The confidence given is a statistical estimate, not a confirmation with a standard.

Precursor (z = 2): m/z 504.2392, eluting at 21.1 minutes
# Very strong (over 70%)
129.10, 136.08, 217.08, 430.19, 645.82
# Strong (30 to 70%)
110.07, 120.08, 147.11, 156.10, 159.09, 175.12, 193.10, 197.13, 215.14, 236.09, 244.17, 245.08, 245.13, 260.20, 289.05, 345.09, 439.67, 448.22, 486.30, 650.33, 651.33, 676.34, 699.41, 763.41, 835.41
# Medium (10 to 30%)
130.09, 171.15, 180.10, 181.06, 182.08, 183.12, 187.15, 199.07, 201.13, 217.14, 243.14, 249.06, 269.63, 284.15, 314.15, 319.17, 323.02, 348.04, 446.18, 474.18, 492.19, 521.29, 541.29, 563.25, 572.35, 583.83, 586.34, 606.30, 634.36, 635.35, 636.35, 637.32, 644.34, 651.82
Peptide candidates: {"DEIENM(ox)IK": "99%"}
Elemental formula: C41H70N10O17S
Monoisotopic mass: 1006.4641 Da
Error: -0.3 ppm
Share of listed intensity explained: 19%
Bonds covered: 5 of 7
From protein: Heat shock 70 kDa protein cognate 5 (Hsc70-5, P29845)
Location: 556-563
Species: Drosophila melanogaster
Residues the ladder does not order: D1-E2, N5-M6
Fragment ions: 129.10 y(1)-H2O, 130.09 y(1)-NH3, 147.11 y(1), 217.08 a(2), 245.08 b(2), 260.20 y(2), 521.29 y(4), 650.33 y(5), 763.41 y(6)

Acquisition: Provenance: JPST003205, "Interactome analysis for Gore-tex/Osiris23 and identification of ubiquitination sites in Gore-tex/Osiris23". Taxon: Drosophila melanogaster. Sample conditions: strain: Schneider 2 (S2) cells; material: cultured cells; medium: Sf-900II serum-free medium. Digestion of the proteins employed trypsin.